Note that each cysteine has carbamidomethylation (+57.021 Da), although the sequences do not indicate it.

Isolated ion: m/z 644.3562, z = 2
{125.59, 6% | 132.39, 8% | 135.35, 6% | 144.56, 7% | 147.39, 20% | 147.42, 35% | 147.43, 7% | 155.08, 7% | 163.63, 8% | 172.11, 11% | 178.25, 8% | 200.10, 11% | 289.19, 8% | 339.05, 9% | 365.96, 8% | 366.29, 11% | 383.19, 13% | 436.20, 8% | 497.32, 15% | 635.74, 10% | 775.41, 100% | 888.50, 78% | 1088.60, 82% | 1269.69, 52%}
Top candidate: QATVLYDRPPK
Confidence: 0.90
Alternative assignments: none found
Modified residues: none
Formula: C58H94N16O17
Calculated monoisotopic mass: 1286.6983 Da
Cleavages seen: 4 of 10
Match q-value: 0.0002
Source protein: Beta-1,4-mannosyltransferase (LOC113497859, A0A7E5VYN9)
Observed mass: 1286.698 Da
Order not fixed by the main ion series: Q1-A2, T3-V4, Y6-D7, R8-K11
Fragment annotation: 497.32: y4, 775.41: y6, 888.50: y7, 1088.60: y9, 200.10: b2, 383.19: b4-17, 172.11: a2

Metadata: Species in the dataset: Spodoptera frugiperda and Trichoplusia ni. Conditions of this sample: strain: High Five; material: cells; extract: tryptic peptides, high pH reversed-phase prefractionated; method: MaxQuant Andromeda peak list, HCD FTMS. Proteins were cut into peptides with trypsin. Peaks come from MaxQuant's processed lists, in which most multiply charged fragments are given as 1+.